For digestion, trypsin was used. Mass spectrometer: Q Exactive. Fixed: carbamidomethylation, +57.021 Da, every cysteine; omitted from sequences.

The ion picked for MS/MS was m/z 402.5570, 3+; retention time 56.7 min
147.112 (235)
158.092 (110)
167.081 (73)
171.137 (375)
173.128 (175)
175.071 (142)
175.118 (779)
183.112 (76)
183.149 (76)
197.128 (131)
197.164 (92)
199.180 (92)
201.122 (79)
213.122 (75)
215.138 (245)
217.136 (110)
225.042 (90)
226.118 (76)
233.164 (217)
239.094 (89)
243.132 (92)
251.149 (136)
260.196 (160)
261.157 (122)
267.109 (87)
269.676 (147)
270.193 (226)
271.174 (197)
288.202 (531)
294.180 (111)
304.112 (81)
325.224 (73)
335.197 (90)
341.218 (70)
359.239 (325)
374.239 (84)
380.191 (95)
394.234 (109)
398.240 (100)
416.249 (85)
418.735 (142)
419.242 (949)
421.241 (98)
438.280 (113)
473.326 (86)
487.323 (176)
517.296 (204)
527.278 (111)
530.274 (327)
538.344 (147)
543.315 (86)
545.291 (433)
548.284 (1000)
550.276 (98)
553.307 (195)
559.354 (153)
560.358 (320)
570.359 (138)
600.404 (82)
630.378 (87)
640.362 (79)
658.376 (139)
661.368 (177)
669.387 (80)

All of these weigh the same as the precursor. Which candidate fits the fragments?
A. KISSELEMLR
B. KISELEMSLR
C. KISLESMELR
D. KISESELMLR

A. Counting the matched b and y ions gives 8 for A, 2 for B, 4 for C and 5 for D.

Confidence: 0.99
Fragment assignments: 158.09: y1-NH3 | 173.13: IS-CO internal | 175.07: SS internal | 175.12: y1 | 183.11: IS-H2O internal | 201.12: IS internal | 215.14: EL-CO internal | 243.13: EL internal | 270.19: y2-H2O | 271.17: y2-NH3 | 288.20: y2 | 304.11: SSE internal | 398.24: b4-H2O | 416.25: b4 | 419.24: y3 | 517.30: a5 | 527.28: b5-H2O | 530.27: y4-H2O | 545.29: b5 | 548.28: y4 | 630.38: a6 | 640.36: b6-H2O | 658.38: b6 | 661.37: y5